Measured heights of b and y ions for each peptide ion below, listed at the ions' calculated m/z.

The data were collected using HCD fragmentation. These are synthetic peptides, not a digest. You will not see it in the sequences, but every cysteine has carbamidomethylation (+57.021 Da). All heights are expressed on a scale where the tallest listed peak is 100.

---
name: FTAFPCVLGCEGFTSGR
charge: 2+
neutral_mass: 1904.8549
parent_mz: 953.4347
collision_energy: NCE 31
peak_list:
- mz: 1439.641
  intensity: 100
  assignment: "y13"
- mz: 970.405
  intensity: 80
  assignment: "y9"
- mz: 1083.489
  intensity: 63
  assignment: "y10"
- mz: 720.324
  intensity: 49
  assignment: "y13++"
- mz: 320.160
  intensity: 46
  assignment: "b3"
- mz: 624.310
  intensity: 25
  assignment: "y6"
- mz: 249.123
  intensity: 24
  assignment: "b2"
- mz: 1342.588
  intensity: 22
  assignment: "y12"
- mz: 1182.557
  intensity: 22
  assignment: "y11"
- mz: 913.383
  intensity: 19
  assignment: "y8"
- mz: 793.858
  intensity: 12
  assignment: "y14++"
- mz: 753.353
  intensity: 11
  assignment: "y7"
- mz: 175.119
  intensity: 11
  assignment: "y1"
- mz: 319.172
  intensity: 8
  assignment: "y3"
- mz: 1586.709
  intensity: 8
  assignment: "y14"
- mz: 420.220
  intensity: 6
  assignment: "y4"
- mz: 467.229
  intensity: 5
  assignment: "b4"
- mz: 567.289
  intensity: 4
  assignment: "y5"
- mz: 1587.697
  intensity: 4
  assignment: "b14"
- mz: 936.465
  intensity: 2
  assignment: "b8"
- mz: 564.282
  intensity: 2
  assignment: "b5"
- mz: 457.195
  intensity: 2
  assignment: "y8++"
- mz: 1657.746
  intensity: 2
  assignment: "y15"
- mz: 823.381
  intensity: 1
  assignment: "b7"
- mz: 671.798
  intensity: 1
  assignment: "y12++"
- mz: 724.312
  intensity: 1
  assignment: "b6"
- mz: 829.377
  intensity: 1
  assignment: "y15++"

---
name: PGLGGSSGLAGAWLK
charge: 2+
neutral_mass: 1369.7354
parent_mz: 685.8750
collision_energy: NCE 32
peak_list:
- mz: 155.081
  intensity: 100
  assignment: "b2"
- mz: 147.113
  intensity: 83
  assignment: "y1"
- mz: 1103.584
  intensity: 66
  assignment: "y12"
- mz: 260.197
  intensity: 41
  assignment: "y2"
- mz: 645.372
  intensity: 28
  assignment: "y6"
- mz: 758.456
  intensity: 28
  assignment: "y7"
- mz: 1216.668
  intensity: 28
  assignment: "y13"
- mz: 925.474
  intensity: 26
  assignment: "b12"
- mz: 1046.563
  intensity: 26
  assignment: "y11"
- mz: 446.276
  intensity: 23
  assignment: "y3"
- mz: 574.335
  intensity: 22
  assignment: "y5"
- mz: 268.166
  intensity: 21
  assignment: "b3"
- mz: 815.477
  intensity: 18
  assignment: "y8"
- mz: 902.509
  intensity: 18
  assignment: "y9"
- mz: 325.187
  intensity: 15
  assignment: "b4"
- mz: 556.273
  intensity: 12
  assignment: "b7"
- mz: 726.378
  intensity: 8
  assignment: "b9"
- mz: 637.349
  intensity: 8
  assignment: "y14++"
- mz: 854.437
  intensity: 8
  assignment: "b11"
- mz: 989.541
  intensity: 8
  assignment: "y10"
- mz: 1273.690
  intensity: 7
  assignment: "y14"
- mz: 1111.553
  intensity: 6
  assignment: "b13"
- mz: 797.415
  intensity: 6
  assignment: "b10"
- mz: 382.208
  intensity: 5
  assignment: "b5"
- mz: 379.732
  intensity: 4
  assignment: "y7++"
- mz: 613.294
  intensity: 4
  assignment: "b8"
- mz: 1224.637
  intensity: 3
  assignment: "b14"
- mz: 608.838
  intensity: 1
  assignment: "y13++"

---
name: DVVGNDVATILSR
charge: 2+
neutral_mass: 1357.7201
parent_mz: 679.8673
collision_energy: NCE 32
peak_list:
- mz: 215.103
  intensity: 100
  assignment: "b2"
- mz: 1045.564
  intensity: 26
  assignment: "y10"
- mz: 660.404
  intensity: 25
  assignment: "y6"
- mz: 175.119
  intensity: 25
  assignment: "y1"
- mz: 262.151
  intensity: 18
  assignment: "y2"
- mz: 314.171
  intensity: 15
  assignment: "b3"
- mz: 600.262
  intensity: 14
  assignment: "b6"
- mz: 589.367
  intensity: 12
  assignment: "y5"
- mz: 375.235
  intensity: 11
  assignment: "y3"
- mz: 759.472
  intensity: 8
  assignment: "y7"
- mz: 874.499
  intensity: 7
  assignment: "y8"
- mz: 988.542
  intensity: 5
  assignment: "y9"
- mz: 371.193
  intensity: 5
  assignment: "b4"
- mz: 488.319
  intensity: 4
  assignment: "y4"
- mz: 485.235
  intensity: 4
  assignment: "b5"
- mz: 1144.632
  intensity: 3
  assignment: "y11"
- mz: 572.820
  intensity: 1
  assignment: "y11++"
- mz: 1097.584
  intensity: 1
  assignment: "b11"
- mz: 770.368
  intensity: 1
  assignment: "b8"

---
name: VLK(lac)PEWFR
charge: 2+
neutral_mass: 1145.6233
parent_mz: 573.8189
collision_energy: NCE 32
peak_list:
- mz: 734.362
  intensity: 100
  assignment: "y5"
- mz: 934.478
  intensity: 27
  assignment: "y6"
- mz: 467.743
  intensity: 17
  assignment: "y6++"
- mz: 413.276
  intensity: 15
  assignment: "b3"
- mz: 175.119
  intensity: 13
  assignment: "y1"
- mz: 213.160
  intensity: 11
  assignment: "b2"
- mz: 508.267
  intensity: 7
  assignment: "y3"
- mz: 367.685
  intensity: 5
  assignment: "y5++"
- mz: 637.309
  intensity: 4
  assignment: "y4"
- mz: 322.187
  intensity: 3
  assignment: "y2"
- mz: 1047.562
  intensity: 3
  assignment: "y7"
- mz: 524.285
  intensity: 1
  assignment: "y7++"
- mz: 413.229
  intensity: 1
  assignment: "b6++"

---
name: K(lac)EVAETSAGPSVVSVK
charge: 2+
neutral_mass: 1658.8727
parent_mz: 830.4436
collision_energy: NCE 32
peak_list:
- mz: 429.234
  intensity: 100
  assignment: "b3"
- mz: 330.166
  intensity: 78
  assignment: "b2"
- mz: 772.456
  intensity: 48
  assignment: "y8"
- mz: 715.435
  intensity: 37
  assignment: "y7"
- mz: 432.282
  intensity: 35
  assignment: "y4"
- mz: 147.113
  intensity: 33
  assignment: "y1"
- mz: 1031.573
  intensity: 26
  assignment: "y11"
- mz: 500.271
  intensity: 22
  assignment: "b4"
- mz: 1330.721
  intensity: 21
  assignment: "y14"
- mz: 930.525
  intensity: 20
  assignment: "y10"
- mz: 1231.653
  intensity: 19
  assignment: "y13"
- mz: 1459.764
  intensity: 19
  assignment: "y15"
- mz: 565.272
  intensity: 19
  assignment: "b11++"
- mz: 843.493
  intensity: 18
  assignment: "y9"
- mz: 246.181
  intensity: 15
  assignment: "y2"
- mz: 1160.616
  intensity: 10
  assignment: "y12"
- mz: 333.213
  intensity: 9
  assignment: "y3"
- mz: 1042.505
  intensity: 8
  assignment: "b10"
- mz: 616.330
  intensity: 5
  assignment: "y13++"
- mz: 888.431
  intensity: 4
  assignment: "b8"
- mz: 664.341
  intensity: 3
  assignment: "b13++"
- mz: 1327.674
  intensity: 3
  assignment: "b13"
- mz: 817.394
  intensity: 3
  assignment: "b7"

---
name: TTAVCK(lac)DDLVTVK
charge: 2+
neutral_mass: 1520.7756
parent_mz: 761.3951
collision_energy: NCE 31
peak_list:
- mz: 147.113
  intensity: 100
  assignment: "y1"
- mz: 274.140
  intensity: 59
  assignment: "b3"
- mz: 347.229
  intensity: 53
  assignment: "y3"
- mz: 203.103
  intensity: 46
  assignment: "b2"
- mz: 789.435
  intensity: 40
  assignment: "y7"
- mz: 989.551
  intensity: 37
  assignment: "y8"
- mz: 246.181
  intensity: 28
  assignment: "y2"
- mz: 674.408
  intensity: 21
  assignment: "y6"
- mz: 373.208
  intensity: 16
  assignment: "b4"
- mz: 559.381
  intensity: 13
  assignment: "y5"
- mz: 1076.493
  intensity: 13
  assignment: "b9"
- mz: 446.297
  intensity: 10
  assignment: "y4"
- mz: 710.871
  intensity: 3
  assignment: "y12++"
- mz: 1319.688
  intensity: 3
  assignment: "y11"
- mz: 1276.609
  intensity: 3
  assignment: "b11"
- mz: 575.295
  intensity: 2
  assignment: "y9++"
- mz: 533.239
  intensity: 1
  assignment: "b5"
- mz: 424.695
  intensity: 1
  assignment: "b7++"

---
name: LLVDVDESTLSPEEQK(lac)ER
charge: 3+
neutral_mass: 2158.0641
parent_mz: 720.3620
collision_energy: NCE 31
peak_list:
- mz: 987.474
  intensity: 100
  assignment: "y7"
- mz: 494.241
  intensity: 89
  assignment: "y7++"
- mz: 227.175
  intensity: 42
  assignment: "b2"
- mz: 1074.506
  intensity: 38
  assignment: "y8"
- mz: 761.379
  intensity: 26
  assignment: "y5"
- mz: 175.119
  intensity: 23
  assignment: "y1"
- mz: 655.366
  intensity: 15
  assignment: "b6"
- mz: 632.336
  intensity: 14
  assignment: "y4"
- mz: 537.757
  intensity: 14
  assignment: "y8++"
- mz: 504.278
  intensity: 10
  assignment: "y3"
- mz: 441.271
  intensity: 10
  assignment: "b4"
- mz: 890.421
  intensity: 8
  assignment: "y6"
- mz: 381.193
  intensity: 8
  assignment: "y5++"
- mz: 304.162
  intensity: 7
  assignment: "y2"
- mz: 928.462
  intensity: 7
  assignment: "b16++"
- mz: 871.441
  intensity: 6
  assignment: "b8"
- mz: 784.409
  intensity: 6
  assignment: "b7"
- mz: 326.244
  intensity: 5
  assignment: "b3"
- mz: 810.373
  intensity: 5
  assignment: "y13++"
- mz: 972.488
  intensity: 5
  assignment: "b9"
- mz: 1187.590
  intensity: 4
  assignment: "y9"
- mz: 540.339
  intensity: 4
  assignment: "b5"
- mz: 316.672
  intensity: 4
  assignment: "y4++"
- mz: 445.714
  intensity: 4
  assignment: "y6++"
- mz: 594.299
  intensity: 3
  assignment: "y9++"
- mz: 1504.713
  intensity: 2
  assignment: "y12"
- mz: 1172.604
  intensity: 1
  assignment: "b11"
- mz: 1288.638
  intensity: 1
  assignment: "y10"
- mz: 688.339
  intensity: 1
  assignment: "y11++"

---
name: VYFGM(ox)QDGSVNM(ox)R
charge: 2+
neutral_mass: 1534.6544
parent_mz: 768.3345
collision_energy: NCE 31
peak_list:
- mz: 263.139
  intensity: 100
  assignment: "b2"
- mz: 679.319
  intensity: 55
  assignment: "y6"
- mz: 794.346
  intensity: 40
  assignment: "y7"
- mz: 922.405
  intensity: 35
  assignment: "y8"
- mz: 436.197
  intensity: 33
  assignment: "y3"
- mz: 637.269
  intensity: 28
  assignment: "y11++"
- mz: 1126.462
  intensity: 25
  assignment: "y10"
- mz: 175.119
  intensity: 23
  assignment: "y1"
- mz: 535.224
  intensity: 16
  assignment: "y9++"
- mz: 322.154
  intensity: 11
  assignment: "y2"
- mz: 1273.530
  intensity: 11
  assignment: "y11"
- mz: 718.800
  intensity: 9
  assignment: "y12++"
- mz: 614.264
  intensity: 7
  assignment: "b5"
- mz: 742.323
  intensity: 7
  assignment: "b6"
- mz: 535.266
  intensity: 7
  assignment: "y4"
- mz: 563.734
  intensity: 5
  assignment: "y10++"
- mz: 622.298
  intensity: 5
  assignment: "y5"
- mz: 1069.440
  intensity: 4
  assignment: "y9"
- mz: 410.207
  intensity: 4
  assignment: "b3"
- mz: 467.229
  intensity: 4
  assignment: "b4"
- mz: 340.163
  intensity: 3
  assignment: "y6++"
- mz: 461.706
  intensity: 2
  assignment: "y8++"

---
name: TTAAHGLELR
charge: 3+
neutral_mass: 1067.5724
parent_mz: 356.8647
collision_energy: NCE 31
peak_list:
- mz: 362.709
  intensity: 100
  assignment: "y6++"
- mz: 587.351
  intensity: 92
  assignment: "y5"
- mz: 433.746
  intensity: 61
  assignment: "y8++"
- mz: 484.270
  intensity: 55
  assignment: "y9++"
- mz: 288.203
  intensity: 39
  assignment: "y2"
- mz: 398.227
  intensity: 36
  assignment: "y7++"
- mz: 417.246
  intensity: 23
  assignment: "y3"
- mz: 724.410
  intensity: 17
  assignment: "y6"
- mz: 530.330
  intensity: 17
  assignment: "y4"
- mz: 203.103
  intensity: 16
  assignment: "b2"
- mz: 795.447
  intensity: 5
  assignment: "y7"
- mz: 241.622
  intensity: 1
  assignment: "b5++"
- mz: 866.484
  intensity: 1
  assignment: "y8"
- mz: 482.236
  intensity: 1
  assignment: "b5"
- mz: 447.738
  intensity: 1
  assignment: "b9++"
- mz: 265.668
  intensity: 1
  assignment: "y4++"
- mz: 652.341
  intensity: 1
  assignment: "b7"
- mz: 539.257
  intensity: 1
  assignment: "b6"
- mz: 270.132
  intensity: 1
  assignment: "b6++"

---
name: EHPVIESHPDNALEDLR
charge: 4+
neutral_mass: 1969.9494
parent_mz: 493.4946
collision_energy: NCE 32
peak_list:
- mz: 288.203
  intensity: 100
  assignment: "y2"
- mz: 267.109
  intensity: 65
  assignment: "b2"
- mz: 532.273
  intensity: 61
  assignment: "y4"
- mz: 175.119
  intensity: 35
  assignment: "y1"
- mz: 663.807
  intensity: 26
  assignment: "b12++"
- mz: 403.230
  intensity: 21
  assignment: "y3"
- mz: 463.230
  intensity: 20
  assignment: "b4"
- mz: 645.357
  intensity: 15
  assignment: "y5"
- mz: 628.289
  intensity: 15
  assignment: "b11++"
- mz: 465.227
  intensity: 12
  assignment: "b8++"
- mz: 364.162
  intensity: 7
  assignment: "b3"
- mz: 571.267
  intensity: 7
  assignment: "b10++"
- mz: 1042.516
  intensity: 3
  assignment: "y9"
- mz: 323.182
  intensity: 3
  assignment: "y5++"
- mz: 929.448
  intensity: 2
  assignment: "b8"
- mz: 576.314
  intensity: 2
  assignment: "b5"
- mz: 804.405
  intensity: 2
  assignment: "y14++"
- mz: 945.464
  intensity: 2
  assignment: "y8"
- mz: 716.394
  intensity: 2
  assignment: "y6"
- mz: 266.640
  intensity: 1
  assignment: "y4++"
- mz: 754.871
  intensity: 1
  assignment: "y13++"
- mz: 473.235
  intensity: 1
  assignment: "y8++"
- mz: 792.389
  intensity: 1
  assignment: "b7"

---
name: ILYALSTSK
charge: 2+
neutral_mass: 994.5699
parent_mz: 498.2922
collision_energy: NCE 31
peak_list:
- mz: 769.409
  intensity: 100
  assignment: "y7"
- mz: 606.346
  intensity: 40
  assignment: "y6"
- mz: 227.175
  intensity: 40
  assignment: "b2"
- mz: 535.309
  intensity: 27
  assignment: "y5"
- mz: 147.113
  intensity: 23
  assignment: "y1"
- mz: 882.493
  intensity: 19
  assignment: "y8"
- mz: 422.225
  intensity: 17
  assignment: "y4"
- mz: 234.145
  intensity: 14
  assignment: "y2"
- mz: 335.193
  intensity: 7
  assignment: "y3"
- mz: 461.276
  intensity: 2
  assignment: "b4"
- mz: 385.208
  intensity: 2
  assignment: "y7++"
- mz: 849.472
  intensity: 1
  assignment: "b8"

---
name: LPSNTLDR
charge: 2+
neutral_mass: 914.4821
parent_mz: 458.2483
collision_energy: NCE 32
peak_list:
- mz: 401.706
  intensity: 100
  assignment: "y7++"
- mz: 705.353
  intensity: 55
  assignment: "y6"
- mz: 802.405
  intensity: 26
  assignment: "y7"
- mz: 175.119
  intensity: 20
  assignment: "y1"
- mz: 618.321
  intensity: 17
  assignment: "y5"
- mz: 211.144
  intensity: 11
  assignment: "b2"
- mz: 504.278
  intensity: 7
  assignment: "y4"
- mz: 403.230
  intensity: 6
  assignment: "y3"
- mz: 290.146
  intensity: 2
  assignment: "y2"
- mz: 298.176
  intensity: 2
  assignment: "b3"
- mz: 412.219
  intensity: 1
  assignment: "b4"
- mz: 513.267
  intensity: 1
  assignment: "b5"
- mz: 309.664
  intensity: 1
  assignment: "y5++"
- mz: 741.378
  intensity: 1
  assignment: "b7"
- mz: 353.180
  intensity: 1
  assignment: "y6++"
- mz: 626.351
  intensity: 1
  assignment: "b6"
- mz: 252.642
  intensity: 1
  assignment: "y4++"